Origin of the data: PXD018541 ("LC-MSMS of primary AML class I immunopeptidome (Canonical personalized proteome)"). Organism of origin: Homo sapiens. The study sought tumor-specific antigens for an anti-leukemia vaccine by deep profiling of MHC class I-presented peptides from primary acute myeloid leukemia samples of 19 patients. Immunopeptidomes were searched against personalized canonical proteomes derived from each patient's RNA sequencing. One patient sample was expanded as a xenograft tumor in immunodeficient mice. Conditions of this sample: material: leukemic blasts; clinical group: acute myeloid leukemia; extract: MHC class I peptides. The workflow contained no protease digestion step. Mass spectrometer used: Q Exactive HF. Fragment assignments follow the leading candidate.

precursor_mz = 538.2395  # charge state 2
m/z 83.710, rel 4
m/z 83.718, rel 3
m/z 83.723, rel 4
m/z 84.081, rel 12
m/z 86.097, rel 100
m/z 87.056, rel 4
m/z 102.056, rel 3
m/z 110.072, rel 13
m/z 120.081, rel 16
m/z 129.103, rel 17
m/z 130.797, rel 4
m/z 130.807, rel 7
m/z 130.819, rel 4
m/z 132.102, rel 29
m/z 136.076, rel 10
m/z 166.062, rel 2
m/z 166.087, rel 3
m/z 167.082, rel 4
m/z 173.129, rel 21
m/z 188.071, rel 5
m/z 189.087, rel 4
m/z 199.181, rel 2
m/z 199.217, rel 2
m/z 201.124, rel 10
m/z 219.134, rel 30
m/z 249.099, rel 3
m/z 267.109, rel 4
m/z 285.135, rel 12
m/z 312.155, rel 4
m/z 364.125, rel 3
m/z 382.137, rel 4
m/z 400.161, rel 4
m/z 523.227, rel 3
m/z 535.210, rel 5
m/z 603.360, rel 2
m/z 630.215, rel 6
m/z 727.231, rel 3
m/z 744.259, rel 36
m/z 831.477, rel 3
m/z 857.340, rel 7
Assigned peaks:
- 86.097: Imm-L/I
- 744.259: b6+
- 219.134: y2+
- 132.102: y1+
- 120.081: Imm-F
- 110.072: Imm-H
- 285.135: b2+
- 201.124: y2-H2O+
- 857.340: b7+
- 630.215: b5+
- 87.056: Imm-N
- 400.161: b3+
- 727.231: b6-NH3+
Proposed peptides:
* FHDDDNLSL	confident, 99%
PTMs: none
Formula: C46H66N12O18
Calculated mass: 1074.4618 Da
Mass error: +2.5 ppm
Share of listed intensity explained: 65%
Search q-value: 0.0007
Species: Homo sapiens
Residues the ladder does not order: F1-H2